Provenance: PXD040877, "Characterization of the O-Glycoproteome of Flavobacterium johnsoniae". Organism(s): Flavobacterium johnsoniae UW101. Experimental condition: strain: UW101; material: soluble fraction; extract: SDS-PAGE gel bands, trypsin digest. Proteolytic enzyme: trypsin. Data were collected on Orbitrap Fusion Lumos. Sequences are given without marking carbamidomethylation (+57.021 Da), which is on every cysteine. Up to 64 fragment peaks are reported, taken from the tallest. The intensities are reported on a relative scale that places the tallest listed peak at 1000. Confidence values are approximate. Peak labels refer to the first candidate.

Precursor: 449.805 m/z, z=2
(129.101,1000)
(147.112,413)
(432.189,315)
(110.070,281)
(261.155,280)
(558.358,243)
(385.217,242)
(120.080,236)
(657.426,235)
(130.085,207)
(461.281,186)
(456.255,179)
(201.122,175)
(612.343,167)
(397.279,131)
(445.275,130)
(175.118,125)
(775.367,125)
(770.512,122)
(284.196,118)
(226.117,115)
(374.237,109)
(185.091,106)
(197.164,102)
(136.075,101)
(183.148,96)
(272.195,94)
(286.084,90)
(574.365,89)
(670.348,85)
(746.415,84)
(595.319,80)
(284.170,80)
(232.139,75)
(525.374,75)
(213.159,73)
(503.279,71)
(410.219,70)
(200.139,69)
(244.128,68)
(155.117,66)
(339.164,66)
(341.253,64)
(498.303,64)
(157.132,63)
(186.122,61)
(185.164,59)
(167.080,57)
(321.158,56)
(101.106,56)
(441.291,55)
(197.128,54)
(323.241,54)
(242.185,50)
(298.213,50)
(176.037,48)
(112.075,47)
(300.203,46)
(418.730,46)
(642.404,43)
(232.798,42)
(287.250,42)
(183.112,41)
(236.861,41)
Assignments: y1 +K 147.112 | y2 +N 261.155 | y3 +I 374.237 | y4 +A 445.275 | y5 +L 558.358 | y6 +V 657.426 | y7 +L 770.512 | b2 +KL 242.185 | b3 +V 341.253 | b5 +LA 525.374 | y1-H2O 129.101 | y1-NH3 130.085 | y2-NH3 244.128 | b3-H2O 323.241 | a1 101.106 | parent-NH3++ 441.291 | int. VLA 284.196 | int. LAI 298.213 | int. LVLA 397.279
Proposed peptide: KLVLAINK, 99%
Monoisotopic mass: 897.6011 Da
Backbone bonds with an ion: 7 of 7
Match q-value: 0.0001
Order taken from the database: none